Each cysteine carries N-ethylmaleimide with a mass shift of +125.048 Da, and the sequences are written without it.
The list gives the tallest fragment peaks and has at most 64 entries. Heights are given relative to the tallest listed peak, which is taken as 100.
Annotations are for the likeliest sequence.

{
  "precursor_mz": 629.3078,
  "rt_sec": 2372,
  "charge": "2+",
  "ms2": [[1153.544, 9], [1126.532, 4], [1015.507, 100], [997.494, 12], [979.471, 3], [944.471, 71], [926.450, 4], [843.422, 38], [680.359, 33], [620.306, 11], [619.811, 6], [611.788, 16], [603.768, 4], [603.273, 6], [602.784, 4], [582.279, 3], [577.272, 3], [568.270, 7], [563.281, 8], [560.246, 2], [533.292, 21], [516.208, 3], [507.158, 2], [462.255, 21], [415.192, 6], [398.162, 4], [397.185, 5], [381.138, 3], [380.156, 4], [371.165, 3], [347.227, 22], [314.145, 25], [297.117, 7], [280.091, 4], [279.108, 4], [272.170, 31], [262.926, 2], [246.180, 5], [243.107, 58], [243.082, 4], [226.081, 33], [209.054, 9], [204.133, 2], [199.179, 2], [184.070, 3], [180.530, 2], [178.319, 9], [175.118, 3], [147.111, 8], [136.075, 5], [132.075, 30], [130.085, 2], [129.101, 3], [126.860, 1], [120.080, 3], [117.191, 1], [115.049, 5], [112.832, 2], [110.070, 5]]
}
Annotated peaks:
147.111 y1
246.180 y2
347.227 y3
462.255 y4
533.292 y5
680.359 y6
843.422 y7
944.471 y8
1015.507 y9
243.107 b2
314.145 b3
415.192 b4
129.101 y1-H2O
130.085 y1-NH3
926.450 y8-H2O
997.494 y9-H2O
1126.532 y10-NH3
563.281 y10-H2O++
226.081 b2-NH3
297.117 b3-NH3
397.185 b4-H2O
398.162 b4-NH3
560.246 b5-H2O
620.306 p-H2O++
120.080 F immonium
136.075 Y immonium
Proposed sequence: NQATYFAN[Deamidated]TVK
Confidence: 99%
Not ruled out: none close
Chemical formula: C56H84N14O19 | Calculated monoisotopic mass: 1256.6037 Da | Error: -2.1 ppm | Matched intensity: 72% | Order not fixed by the main ion series: N1-Q2

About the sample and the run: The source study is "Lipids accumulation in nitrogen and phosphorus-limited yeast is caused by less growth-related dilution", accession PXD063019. The study's record names Yarrowia lipolytica and Rhodotorula toruloides. Sample conditions: strain: IFO0880; material: cells; method: label-free data-dependent acquisition, Orbitrap Fusion Lumos. The proteins had been digested by trypsin. The fragmentation method was HCD.